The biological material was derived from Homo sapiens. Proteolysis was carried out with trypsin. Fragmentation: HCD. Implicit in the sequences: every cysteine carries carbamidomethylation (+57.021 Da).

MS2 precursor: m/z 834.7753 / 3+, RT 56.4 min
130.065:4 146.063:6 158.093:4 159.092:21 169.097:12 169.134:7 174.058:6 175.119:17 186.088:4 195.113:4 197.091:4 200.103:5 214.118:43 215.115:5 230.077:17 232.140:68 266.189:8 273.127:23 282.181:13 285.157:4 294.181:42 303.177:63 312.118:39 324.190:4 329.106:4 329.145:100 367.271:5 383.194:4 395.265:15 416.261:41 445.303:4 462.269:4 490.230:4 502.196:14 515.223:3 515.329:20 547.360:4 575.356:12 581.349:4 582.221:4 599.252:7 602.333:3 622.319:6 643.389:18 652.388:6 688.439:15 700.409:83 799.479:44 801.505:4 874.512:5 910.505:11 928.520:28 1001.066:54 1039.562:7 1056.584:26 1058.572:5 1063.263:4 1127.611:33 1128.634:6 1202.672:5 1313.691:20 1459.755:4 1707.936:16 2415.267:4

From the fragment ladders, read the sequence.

Precursor record: m/z 834.7753 | charge 3+ | neutral mass 2501.304 Da.

y ladder, starting at 19.018 for water plus a proton, read from the C-terminus:
y1 175.119: +156.101 = R
y2 232.140: +57.021 = G
y3 303.177: +71.037 = A
y4 416.261: +113.084 = L/I
y5 515.329: +99.068 = V
y6 643.389: +128.060 = Q
y7 700.409: +57.020 = G
y8 799.479: +99.070 = V
y9 928.520: +129.041 = E
y10 1056.584: +128.064 = Q
y11 1127.611: +71.027 = A
y12 1313.691: +186.080 = W
y? 1707.936: +394.245 = an open gap
Delta mass, final y ion to intact peptide (MH+): 794.38 = an open gap

b series, read from the N-terminus, beginning at a proton (1.007):
b1 174.058: +173.051 = M with the terminal +42.01
b2 273.127: +99.069 = V
b4 502.196: +229.069 = a gap that may be D + N (this step gives no order)
b5 599.252: +97.056 = P

Given the precursor mass, the b ion at 599.252 and the y ion at 1707.936 break bonds that are 196.13 apart: a gap that may be P + V (this step gives no order)

These steps get as far as (ac)-MV[229.069]P[196.13][394.245]WAQEVGQVLAGR, leaving the gaps open. Each L may be isoleucine.

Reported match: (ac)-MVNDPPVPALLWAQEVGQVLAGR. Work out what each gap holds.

ND accounts for the 229.069 gap (calc. 229.070).
PV accounts for the 196.13 gap (calc. 196.121).
PALL accounts for the 394.245 gap (calc. 394.258).
Whole peptide: calculated 2501.310 Da, measured 2501.304.

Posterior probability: 99%
Assigned peaks: 146.06 a1 | 158.09 y1-NH3 | 159.09 imm(W) | 169.10 int(PA) | 174.06 b1 | 175.12 y1 | 186.09 int(GQ) | 195.11 int(PP) | 200.10 int(AQ) | 214.12 int(VN) | 215.12 y2-NH3 | 230.08 int(ND) | 232.14 y2 | 273.13 b2 | 282.18 int(PAL) | 285.16 int(VGQ) | 294.18 int(PPV) | 303.18 y3 | 329.15 int(VND) | 395.27 int(PALL) | 416.26 y4 | 462.27 int(PPVPA) | 502.20 b4 | 515.22 int(WAQE) | 515.33 y5 | 575.36 int(PPVPAL) | 582.22 b5-NH3 | 599.25 b5 | 643.39 y6 | 700.41 y7 | 799.48 y8 | 910.51 y9-H2O | 928.52 y9 | 1001.07 y19++ | 1039.56 y10-NH3 | 1056.58 y10 | 1058.57 y20++ | 1127.61 y11 | 1313.69 y12 | 1707.94 y16